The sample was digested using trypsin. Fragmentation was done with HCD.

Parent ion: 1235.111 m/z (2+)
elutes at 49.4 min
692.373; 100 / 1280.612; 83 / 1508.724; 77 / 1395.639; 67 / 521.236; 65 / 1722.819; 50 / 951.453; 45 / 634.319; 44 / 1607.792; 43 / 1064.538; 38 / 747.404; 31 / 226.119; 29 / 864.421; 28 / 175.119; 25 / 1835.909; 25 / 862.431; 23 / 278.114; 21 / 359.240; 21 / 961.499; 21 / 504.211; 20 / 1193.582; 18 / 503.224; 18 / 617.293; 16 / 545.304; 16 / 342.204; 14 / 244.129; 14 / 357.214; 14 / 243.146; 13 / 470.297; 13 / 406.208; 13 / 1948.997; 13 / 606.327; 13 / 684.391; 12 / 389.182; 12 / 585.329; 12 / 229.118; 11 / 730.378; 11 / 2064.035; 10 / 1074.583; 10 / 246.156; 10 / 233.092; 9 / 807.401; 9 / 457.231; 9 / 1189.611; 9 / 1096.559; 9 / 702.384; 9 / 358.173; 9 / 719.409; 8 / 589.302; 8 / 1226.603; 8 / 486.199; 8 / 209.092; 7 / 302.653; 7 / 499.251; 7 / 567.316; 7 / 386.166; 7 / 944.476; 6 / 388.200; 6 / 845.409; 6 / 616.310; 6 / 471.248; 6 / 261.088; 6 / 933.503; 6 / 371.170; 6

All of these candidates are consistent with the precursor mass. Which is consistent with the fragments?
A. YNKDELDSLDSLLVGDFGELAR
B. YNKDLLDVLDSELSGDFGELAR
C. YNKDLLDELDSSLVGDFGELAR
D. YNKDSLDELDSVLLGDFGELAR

(B)
Matching the b and y ions to the spectrum gives 13 for A, 27 for B, 19 for C and 13 for D.

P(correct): 99%
Explained peaks: 175.119 is y1, 229.118 is int. DL, 243.146 is int. NK, 244.129 is int. KD, 246.156 is y2, 261.088 is b2-NH3, 278.114 is b2, 342.204 is int. DLL, 357.214 is int. KDL, 358.173 is int. NKD, 359.240 is y3, 388.200 is b3-H2O, 389.182 is b3-NH3, 406.208 is b3, 457.231 is int. DLLD, 470.297 is int. KDLL, 503.224 is b4-H2O, 504.211 is b4-NH3, 521.236 is b4, 545.304 is y5, 606.327 is a5, 616.310 is b5-H2O, 617.293 is b5-NH3, 634.319 is b5, 692.373 is y6, 719.409 is a6, 730.378 is b6-NH3, 747.404 is b6, 807.401 is y7, 845.409 is b7-NH3, 862.431 is b7, 864.421 is y8, 933.503 is a8, 944.476 is b8-NH3, 951.453 is y9, 961.499 is b8, 1064.538 is y10, 1074.583 is b9, 1096.559 is y20++, 1189.611 is b10, 1193.582 is y11, 1226.603 is precursor-NH3++, 1280.612 is y12, 1395.639 is y13, 1508.724 is y14, 1607.792 is y15, 1722.819 is y16, 1835.909 is y17, 1948.997 is y18